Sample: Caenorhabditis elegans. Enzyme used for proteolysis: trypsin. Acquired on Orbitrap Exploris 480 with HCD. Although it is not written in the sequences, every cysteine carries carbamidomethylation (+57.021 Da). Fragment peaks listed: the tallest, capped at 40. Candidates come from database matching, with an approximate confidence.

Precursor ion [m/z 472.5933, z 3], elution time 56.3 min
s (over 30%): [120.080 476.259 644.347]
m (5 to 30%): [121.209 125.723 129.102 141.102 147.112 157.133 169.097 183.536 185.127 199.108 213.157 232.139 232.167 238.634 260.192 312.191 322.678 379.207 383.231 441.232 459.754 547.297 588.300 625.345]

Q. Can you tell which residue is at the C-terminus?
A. That is arginine (R).

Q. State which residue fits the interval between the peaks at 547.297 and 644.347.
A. The spacing of 97.050 matches proline (P), whose residue mass is 97.053.

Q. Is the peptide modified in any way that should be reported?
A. No modifications to list.

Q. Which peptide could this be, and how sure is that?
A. IAPTLEFPAPFGR
Conf.: secure, 99%

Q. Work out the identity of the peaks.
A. 120.080 is immonium F | 141.102 is internal AP-CO | 157.133 is a2 | 169.097 is internal AP | 185.127 is b2 | 199.108 is internal PT | 232.139 is y2 | 238.634 is y4^2 | 312.191 is internal PTL | 322.678 is y6^2 | 379.207 is y3 | 383.231 is b4 | 441.232 is internal PTLE | 476.259 is y4 | 547.297 is y5 | 588.300 is internal PTLEF | 625.345 is b6 | 644.347 is y6